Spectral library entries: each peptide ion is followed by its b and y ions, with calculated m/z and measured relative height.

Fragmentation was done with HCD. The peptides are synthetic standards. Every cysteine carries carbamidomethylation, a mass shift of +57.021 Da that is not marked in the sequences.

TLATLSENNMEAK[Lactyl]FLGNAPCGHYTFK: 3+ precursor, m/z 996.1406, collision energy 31
147.113 14 y(1)
215.139 100 b(2)
286.176 24 b(3)
294.181 10 y(2)
387.224 24 b(4)
395.229 7 y(3)
500.308 7 b(5)
558.292 16 y(4)
587.340 3 b(6)
597.772 3 y(10)++
682.824 1 y(12)++
695.351 4 y(5)
716.383 3 b(7)
752.373 12 y(6)
756.359 2 y(13)++
811.890 2 b(14)++
1009.456 1 y(8)
1136.020 1 y(19)++
1194.536 4 y(10)
1215.065 2 b(22)++
1251.557 9 y(11)
1275.589 3 b(12)
1347.120 1 b(24)++
1475.705 1 b(13)

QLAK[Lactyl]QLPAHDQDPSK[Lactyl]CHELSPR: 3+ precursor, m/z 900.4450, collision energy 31
175.119 9 y(1)
242.150 13 b(2)
313.187 14 b(3)
359.204 6 y(3)
369.698 2 y(6)++
472.288 3 y(4)
513.303 9 b(4)
530.301 1 b(9)++
601.330 10 y(5)
641.362 4 b(5)
709.357 1 b(12)++
738.389 8 y(6)
754.446 1 b(6)
901.458 100 b(15)++
922.536 1 b(8)
924.918 1 y(15)++
1029.987 1 y(17)++
1114.524 5 b(18)++
1282.621 1 y(10)
1286.135 1 y(21)++
1417.707 1 b(12)
1601.792 2 b(14)
1640.733 1 y(13)

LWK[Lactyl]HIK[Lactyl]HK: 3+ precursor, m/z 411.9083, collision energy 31
142.589 2 y(2)++
147.113 72 y(1)
242.648 1 y(3)++
284.172 23 y(2)
300.171 10 b(2)
319.176 14 b(4)++
367.719 20 y(5)++
375.719 1 b(5)++
467.777 86 y(6)++
484.288 18 y(3)
500.287 6 b(3)
560.817 100 y(7)++
597.372 25 y(4)
637.346 12 b(4)
734.431 43 y(5)
750.430 6 b(5)
934.547 3 y(6)
950.546 2 b(6)

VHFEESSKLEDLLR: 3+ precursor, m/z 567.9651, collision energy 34
175.119 36 y(1)
237.135 100 b(2)
288.203 10 y(2)
379.724 2 y(6)++
384.203 20 b(3)
401.287 48 y(3)
443.771 5 y(7)++
487.287 5 y(8)++
513.246 6 b(4)
516.314 35 y(4)
529.269 6 b(9)++
530.803 13 y(9)++
595.325 13 y(10)++
642.288 6 b(5)
645.357 79 y(5)
659.846 20 y(11)++
729.320 4 b(6)
733.380 69 y(12)++
758.441 94 y(6)
801.910 6 y(13)++
816.352 4 b(7)
886.536 15 y(7)
944.447 4 b(8)
973.568 17 y(8)
1060.600 20 y(9)
1189.642 17 y(10)
1318.685 6 y(11)

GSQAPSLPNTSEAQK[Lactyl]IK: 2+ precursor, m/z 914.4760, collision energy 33
147.113 13 y(1)
260.197 4 y(2)
273.119 20 b(3)
344.156 14 b(4)
460.313 5 y(3)
588.372 4 y(4)
594.317 5 y(10)++
641.325 8 b(7)
650.859 4 y(11)++
659.409 7 y(5)
742.901 15 y(13)++
778.420 4 y(14)++
788.451 4 y(6)
875.483 4 y(7)
976.531 7 y(8)
1090.574 6 y(9)
1187.627 100 y(10)
1300.711 6 y(11)
1387.743 7 y(12)
1484.796 36 y(13)

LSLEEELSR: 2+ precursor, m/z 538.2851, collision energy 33
175.119 21 y(1)
201.123 38 b(2)
262.151 10 y(2)
314.207 2 b(3)
375.235 15 y(3)
438.227 3 y(7)++
443.250 1 b(4)
504.278 27 y(4)
633.320 76 y(5)
762.363 100 y(6)
875.447 73 y(7)
962.479 73 y(8)

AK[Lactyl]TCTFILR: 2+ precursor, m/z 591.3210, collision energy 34
175.119 49 y(1)
272.160 100 b(2)
288.203 29 y(2)
373.208 32 b(3)
401.287 21 y(3)
504.265 1 b(8)++
548.355 36 y(4)
649.403 60 y(5)

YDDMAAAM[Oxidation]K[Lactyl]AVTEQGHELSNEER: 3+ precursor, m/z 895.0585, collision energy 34
175.119 47 y(1)
279.098 20 b(2)
304.162 25 y(2)
394.124 100 b(3)
433.204 6 y(3)
507.236 3 y(8)++
525.165 4 b(4)
547.247 9 y(4)
596.202 8 b(5)
599.776 3 y(10)++
634.279 23 y(5)
667.239 5 b(6)
714.821 17 y(12)++
747.363 26 y(6)
764.355 10 y(13)++
799.874 18 y(14)++
876.406 25 y(7)
899.932 19 y(15)++
973.450 7 y(16)++
1008.968 8 y(17)++
1013.465 22 y(8)
1044.487 8 y(18)++
1070.486 36 y(9)
1080.005 4 y(19)++
1198.545 31 y(10)
1327.587 23 y(11)
1428.635 53 y(12)
1527.703 29 y(13)
1598.740 23 y(14)
1798.857 5 y(15)

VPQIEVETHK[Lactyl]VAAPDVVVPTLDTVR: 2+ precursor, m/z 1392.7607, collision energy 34
175.119 51 y(1)
197.128 8 b(2)
325.187 19 b(3)
375.235 53 y(3)
438.271 12 b(4)
490.262 11 y(4)
567.314 45 b(5)
666.382 28 b(6)
704.394 7 y(6)
795.425 25 b(7)
801.446 100 y(7)
896.472 13 b(8)
900.515 26 y(8)
999.583 17 y(9)
1033.531 19 b(9)
1098.652 53 y(10)
1233.647 44 b(10)
1305.705 11 b(24)++
1310.731 98 y(12)
1332.716 22 b(11)
1381.769 44 y(13)
1403.753 21 b(12)
1452.806 59 y(14)
1474.790 25 b(13)
1551.874 35 y(15)
1751.990 19 y(16)
1889.049 13 y(17)
1990.097 8 y(18)

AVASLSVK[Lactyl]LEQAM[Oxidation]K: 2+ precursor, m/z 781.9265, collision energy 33
147.113 63 y(1)
171.113 100 b(2)
242.150 93 b(3)
294.148 19 y(2)
329.182 27 b(4)
365.185 35 y(3)
442.266 8 b(5)
493.244 26 y(4)
517.781 5 y(8)++
622.286 38 y(5)
735.371 49 y(6)
935.487 53 y(7)
1034.555 27 y(8)
1121.587 70 y(9)
1234.671 16 y(10)
1321.703 9 y(11)
1392.740 9 y(12)